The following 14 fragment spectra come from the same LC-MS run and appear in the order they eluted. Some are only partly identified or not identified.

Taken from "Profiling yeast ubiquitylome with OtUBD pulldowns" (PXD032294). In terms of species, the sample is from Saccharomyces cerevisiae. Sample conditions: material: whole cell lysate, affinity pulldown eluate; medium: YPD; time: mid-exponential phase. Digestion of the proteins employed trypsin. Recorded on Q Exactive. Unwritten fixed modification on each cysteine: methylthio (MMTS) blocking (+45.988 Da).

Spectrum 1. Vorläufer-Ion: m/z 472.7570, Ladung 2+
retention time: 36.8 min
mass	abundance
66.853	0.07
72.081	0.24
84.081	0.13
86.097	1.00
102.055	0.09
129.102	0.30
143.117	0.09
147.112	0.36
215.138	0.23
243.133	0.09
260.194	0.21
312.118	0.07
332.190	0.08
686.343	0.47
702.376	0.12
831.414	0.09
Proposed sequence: IEELQNAK
Estimated confidence: probable, 85%
PTMs: none | Elemental formula: C40H69N11O15 | Protein match: Protein MLP1 (MLP1, Q02455) | Protein positions: 1375-1382 | Protein's organism: Saccharomyces cerevisiae
Ion assignments: {"imm. K-NH3": 84.081, "imm. L/I": 86.097, "imm. E": 102.055, "y1-H2O": 129.102, "y1": 147.112, "a2": 215.138, "b2": 243.133, "y3": 332.190, "y6": 702.376, "y7": 831.414}

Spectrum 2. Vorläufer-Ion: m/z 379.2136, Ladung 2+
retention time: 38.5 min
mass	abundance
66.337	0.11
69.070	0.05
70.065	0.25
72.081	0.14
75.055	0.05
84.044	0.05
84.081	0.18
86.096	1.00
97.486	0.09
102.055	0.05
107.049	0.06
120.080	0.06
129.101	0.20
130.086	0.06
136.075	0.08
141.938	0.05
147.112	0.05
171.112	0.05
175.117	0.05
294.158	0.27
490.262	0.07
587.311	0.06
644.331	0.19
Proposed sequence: IGPSVER
Estimated confidence: favoured, 70%
Ion assignments: {"imm. P": 70.065, "imm. V": 72.081, "imm. E-H2O": 84.044, "imm. L/I": 86.096, "imm. E": 102.055, "b2": 171.112, "y1": 175.117, "y5++": 294.158, "y4": 490.262, "y5": 587.311, "y6": 644.331}

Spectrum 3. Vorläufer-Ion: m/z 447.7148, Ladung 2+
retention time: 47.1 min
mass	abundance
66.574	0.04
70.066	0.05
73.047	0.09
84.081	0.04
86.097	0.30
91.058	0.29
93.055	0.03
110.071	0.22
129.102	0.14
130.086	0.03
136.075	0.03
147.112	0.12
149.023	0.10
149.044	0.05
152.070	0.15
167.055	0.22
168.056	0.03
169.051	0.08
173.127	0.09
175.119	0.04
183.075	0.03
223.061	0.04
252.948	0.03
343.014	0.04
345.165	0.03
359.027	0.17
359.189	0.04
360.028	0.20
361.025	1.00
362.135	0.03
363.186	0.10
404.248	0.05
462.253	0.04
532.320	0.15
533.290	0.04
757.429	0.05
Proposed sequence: none found

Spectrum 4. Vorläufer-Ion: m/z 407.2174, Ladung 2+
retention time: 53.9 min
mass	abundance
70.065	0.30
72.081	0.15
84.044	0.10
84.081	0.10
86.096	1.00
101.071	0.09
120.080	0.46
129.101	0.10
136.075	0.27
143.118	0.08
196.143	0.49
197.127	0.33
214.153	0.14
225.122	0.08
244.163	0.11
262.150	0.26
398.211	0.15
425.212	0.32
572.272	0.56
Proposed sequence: no peptide assigned

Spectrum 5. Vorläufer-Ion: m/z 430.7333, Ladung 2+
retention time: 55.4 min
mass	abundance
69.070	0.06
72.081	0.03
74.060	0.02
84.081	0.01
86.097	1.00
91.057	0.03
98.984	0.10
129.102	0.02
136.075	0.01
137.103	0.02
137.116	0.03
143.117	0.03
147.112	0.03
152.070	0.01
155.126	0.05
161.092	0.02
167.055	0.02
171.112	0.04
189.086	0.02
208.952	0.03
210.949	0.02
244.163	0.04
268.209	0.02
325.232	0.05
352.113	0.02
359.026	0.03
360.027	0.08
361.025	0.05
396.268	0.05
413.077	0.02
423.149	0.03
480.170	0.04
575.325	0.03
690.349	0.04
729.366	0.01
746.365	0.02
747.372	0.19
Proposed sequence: no peptide assigned

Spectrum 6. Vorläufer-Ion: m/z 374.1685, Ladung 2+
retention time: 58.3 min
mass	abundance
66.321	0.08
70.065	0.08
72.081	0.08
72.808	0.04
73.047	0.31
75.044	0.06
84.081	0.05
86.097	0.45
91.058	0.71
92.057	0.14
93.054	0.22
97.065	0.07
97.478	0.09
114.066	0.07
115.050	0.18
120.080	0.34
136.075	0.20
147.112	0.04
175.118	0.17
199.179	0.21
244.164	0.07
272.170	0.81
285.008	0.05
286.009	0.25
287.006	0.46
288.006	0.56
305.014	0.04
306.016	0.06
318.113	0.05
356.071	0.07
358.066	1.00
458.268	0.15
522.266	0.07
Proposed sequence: no peptide assigned

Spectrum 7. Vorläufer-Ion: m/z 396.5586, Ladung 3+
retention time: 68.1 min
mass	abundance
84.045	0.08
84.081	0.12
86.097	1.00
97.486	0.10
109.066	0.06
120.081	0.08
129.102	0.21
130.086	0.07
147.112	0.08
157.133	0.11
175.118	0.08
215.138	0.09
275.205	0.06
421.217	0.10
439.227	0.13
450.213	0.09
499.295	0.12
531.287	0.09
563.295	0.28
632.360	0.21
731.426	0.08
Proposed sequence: no reliable match

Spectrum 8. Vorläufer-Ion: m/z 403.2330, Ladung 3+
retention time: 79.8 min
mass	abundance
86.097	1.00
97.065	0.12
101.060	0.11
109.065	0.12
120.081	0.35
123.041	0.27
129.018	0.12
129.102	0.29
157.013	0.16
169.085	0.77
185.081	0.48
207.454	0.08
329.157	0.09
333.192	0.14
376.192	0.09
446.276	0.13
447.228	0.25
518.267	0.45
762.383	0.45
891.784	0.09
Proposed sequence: unidentified

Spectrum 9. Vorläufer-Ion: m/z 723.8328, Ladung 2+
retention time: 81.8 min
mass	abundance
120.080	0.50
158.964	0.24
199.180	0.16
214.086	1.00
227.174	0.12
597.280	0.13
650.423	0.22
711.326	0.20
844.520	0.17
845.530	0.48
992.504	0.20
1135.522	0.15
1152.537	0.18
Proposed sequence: FM[Oxidation]QDVVNSDTFK
Estimated confidence: probable, 85%
PTMs: oxidation on M2 | Elemental formula: C63H95N15O22S | Protein match: Translation machinery-associated protein 16 (TMA16, Q08687) | Protein positions: 63-74 | Protein's organism: Saccharomyces cerevisiae
Ion assignments: {"imm. F": 120.080, "y5": 597.280, "y6": 711.326, "y10-NH3": 1135.522, "y10": 1152.537}

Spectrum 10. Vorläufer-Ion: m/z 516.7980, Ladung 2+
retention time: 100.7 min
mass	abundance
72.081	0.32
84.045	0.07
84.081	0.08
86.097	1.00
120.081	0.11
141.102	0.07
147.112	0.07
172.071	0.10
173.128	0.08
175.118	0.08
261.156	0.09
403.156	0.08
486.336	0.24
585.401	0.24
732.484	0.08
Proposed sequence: GNEFVVVIR
Estimated confidence: favoured, 75%
Ion assignments: {"imm. V": 72.081, "imm. E-H2O": 84.045, "imm. L/I": 86.097, "imm. F": 120.081, "b2": 172.071, "y1": 175.118, "y4": 486.336, "y5": 585.401, "y6": 732.484}

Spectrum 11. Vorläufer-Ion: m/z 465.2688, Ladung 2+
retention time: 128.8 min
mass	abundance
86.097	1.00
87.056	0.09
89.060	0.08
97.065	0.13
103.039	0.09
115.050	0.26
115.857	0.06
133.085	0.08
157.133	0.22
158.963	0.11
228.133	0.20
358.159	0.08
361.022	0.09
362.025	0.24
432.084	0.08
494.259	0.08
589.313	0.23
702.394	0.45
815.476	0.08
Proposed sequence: no peptide assigned

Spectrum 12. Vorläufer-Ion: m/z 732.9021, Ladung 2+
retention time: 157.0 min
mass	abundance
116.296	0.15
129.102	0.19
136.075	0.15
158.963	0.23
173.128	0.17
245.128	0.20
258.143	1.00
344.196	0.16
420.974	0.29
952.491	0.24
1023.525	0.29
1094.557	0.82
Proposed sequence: SGLLAAESIFESIK
Estimated confidence: probable, 90%
PTMs: none | Elemental formula: C66H109N15O22 | Protein match: Probable electron transfer flavoprotein-ubiquinone oxidoreductase, mitochondrial (CIR2, Q08822) | Protein positions: 403-416 | Protein's organism: Saccharomyces cerevisiae
Ion assignments: {"y1-H2O": 129.102, "b3": 258.143, "y8": 952.491, "y9": 1023.525, "y10": 1094.557}

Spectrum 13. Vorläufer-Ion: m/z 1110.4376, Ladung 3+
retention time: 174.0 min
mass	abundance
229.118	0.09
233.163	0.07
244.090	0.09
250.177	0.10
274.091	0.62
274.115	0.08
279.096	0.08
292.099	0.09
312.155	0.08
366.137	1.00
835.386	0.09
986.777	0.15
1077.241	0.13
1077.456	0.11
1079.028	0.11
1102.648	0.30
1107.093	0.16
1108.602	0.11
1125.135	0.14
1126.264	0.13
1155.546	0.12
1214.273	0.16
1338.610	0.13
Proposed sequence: unassigned

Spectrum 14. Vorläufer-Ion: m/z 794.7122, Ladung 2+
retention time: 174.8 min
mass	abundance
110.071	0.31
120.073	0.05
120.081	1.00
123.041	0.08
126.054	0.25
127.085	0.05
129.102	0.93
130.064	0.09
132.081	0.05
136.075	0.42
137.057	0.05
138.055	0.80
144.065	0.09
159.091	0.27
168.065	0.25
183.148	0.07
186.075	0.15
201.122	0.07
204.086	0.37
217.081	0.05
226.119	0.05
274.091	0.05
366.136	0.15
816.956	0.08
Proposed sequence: unknown